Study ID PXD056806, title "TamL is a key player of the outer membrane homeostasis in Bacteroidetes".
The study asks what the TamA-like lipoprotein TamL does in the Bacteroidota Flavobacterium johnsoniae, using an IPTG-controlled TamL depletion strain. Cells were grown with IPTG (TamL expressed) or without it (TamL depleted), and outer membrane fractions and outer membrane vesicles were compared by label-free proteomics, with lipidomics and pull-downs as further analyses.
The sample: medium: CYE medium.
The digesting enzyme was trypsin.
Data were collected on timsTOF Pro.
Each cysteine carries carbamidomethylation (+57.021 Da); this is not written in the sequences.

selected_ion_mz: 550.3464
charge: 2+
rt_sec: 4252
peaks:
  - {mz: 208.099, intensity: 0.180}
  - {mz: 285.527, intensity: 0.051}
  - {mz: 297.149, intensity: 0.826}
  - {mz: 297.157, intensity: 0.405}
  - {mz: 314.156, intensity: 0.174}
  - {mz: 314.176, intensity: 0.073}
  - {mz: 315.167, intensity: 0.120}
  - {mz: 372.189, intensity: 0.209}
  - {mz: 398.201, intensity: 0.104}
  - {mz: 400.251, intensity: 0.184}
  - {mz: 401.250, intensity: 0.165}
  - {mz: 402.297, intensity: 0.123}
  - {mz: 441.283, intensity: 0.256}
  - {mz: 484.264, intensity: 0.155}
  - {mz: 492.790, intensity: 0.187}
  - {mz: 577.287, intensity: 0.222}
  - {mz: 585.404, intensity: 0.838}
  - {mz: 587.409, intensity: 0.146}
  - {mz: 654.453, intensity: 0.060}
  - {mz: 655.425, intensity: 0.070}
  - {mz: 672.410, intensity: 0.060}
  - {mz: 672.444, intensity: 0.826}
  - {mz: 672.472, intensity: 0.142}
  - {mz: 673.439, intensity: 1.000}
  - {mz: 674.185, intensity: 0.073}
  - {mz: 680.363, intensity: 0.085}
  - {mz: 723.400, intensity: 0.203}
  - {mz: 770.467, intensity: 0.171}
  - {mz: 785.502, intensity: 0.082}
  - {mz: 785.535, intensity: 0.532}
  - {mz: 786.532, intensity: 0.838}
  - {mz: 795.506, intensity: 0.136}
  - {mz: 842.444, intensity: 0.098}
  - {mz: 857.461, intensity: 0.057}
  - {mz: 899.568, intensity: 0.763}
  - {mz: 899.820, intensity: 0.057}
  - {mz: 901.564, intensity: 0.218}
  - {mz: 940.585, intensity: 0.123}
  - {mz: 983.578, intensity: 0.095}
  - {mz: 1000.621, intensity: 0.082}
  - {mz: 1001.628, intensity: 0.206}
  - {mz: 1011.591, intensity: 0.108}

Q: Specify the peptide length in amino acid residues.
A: The peptide has 10 residues.

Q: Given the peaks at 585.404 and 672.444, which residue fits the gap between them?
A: The interval measures 87.040 and matches serine (S), residue mass 87.032.

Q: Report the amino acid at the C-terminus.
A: R (arginine).

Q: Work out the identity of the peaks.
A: 585.404 (y5), 672.444 (y6 +S), 785.535 (y7 +I), 899.568 (y8 +N), 1000.621 (y9 +T), 315.167 (b3 +VTN), 655.425 (y6-NH3), 441.283 (y8-H2O^2), 983.578 (y9-NH3), 297.157 (b3-H2O)

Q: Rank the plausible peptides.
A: VTNISAILLR
Confidence: high, 99%